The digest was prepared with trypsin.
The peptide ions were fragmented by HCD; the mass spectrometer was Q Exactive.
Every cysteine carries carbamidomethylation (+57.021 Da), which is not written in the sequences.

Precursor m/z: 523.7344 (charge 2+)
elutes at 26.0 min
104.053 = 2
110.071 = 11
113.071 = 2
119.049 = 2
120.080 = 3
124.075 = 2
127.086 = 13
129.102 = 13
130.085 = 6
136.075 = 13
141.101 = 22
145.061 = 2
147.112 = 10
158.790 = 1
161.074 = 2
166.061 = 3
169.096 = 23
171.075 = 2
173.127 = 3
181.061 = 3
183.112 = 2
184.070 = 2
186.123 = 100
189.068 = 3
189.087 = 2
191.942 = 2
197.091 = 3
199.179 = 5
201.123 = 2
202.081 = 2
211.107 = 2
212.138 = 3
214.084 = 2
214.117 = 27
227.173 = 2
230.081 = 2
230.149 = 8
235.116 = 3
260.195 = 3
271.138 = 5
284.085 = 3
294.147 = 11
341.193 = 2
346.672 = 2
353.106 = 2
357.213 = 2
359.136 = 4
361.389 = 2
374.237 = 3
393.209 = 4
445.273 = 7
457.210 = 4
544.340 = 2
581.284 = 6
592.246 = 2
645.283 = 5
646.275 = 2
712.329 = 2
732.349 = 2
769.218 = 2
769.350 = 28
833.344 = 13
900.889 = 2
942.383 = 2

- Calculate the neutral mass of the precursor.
  Applying (m/z − 1.00728) × 2 yields 1045.454 Da.

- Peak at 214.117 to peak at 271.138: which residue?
  A residue mass of 57.021, that of glycine (G), matches the observed gap of 57.021.

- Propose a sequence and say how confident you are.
  NVGMSTYM[+15.9949]K
Probability: 99%

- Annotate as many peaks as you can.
  186.12 = a2, 769.35 = y7-CH4SO, 214.12 = b2, 136.08 = Imm-Y, 833.34 = y7, 129.10 = y1-H2O, 294.15 = y2, 147.11 = y1, 230.15 = y2-CH4SO, 581.28 = y5-CH4SO, 130.09 = y1-NH3, 645.28 = y5, 271.14 = b3, 393.21 = y3-CH4SO, 457.21 = y3, 197.09 = b2-NH3, 189.07 = internal-GM, 712.33 = y6-CH4SO, 161.07 = internal-GM-CO, 171.08 = internal-ST-H2O, 104.05 = Imm-M, 189.09 = internal-ST

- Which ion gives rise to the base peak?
  m/z 186.123 is due to a2, that is, the first 2 residues (NV), charge 1+, minus CO.

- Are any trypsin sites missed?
  Missed sites: 0.

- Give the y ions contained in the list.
  y1, y2, y3, y5 and y7.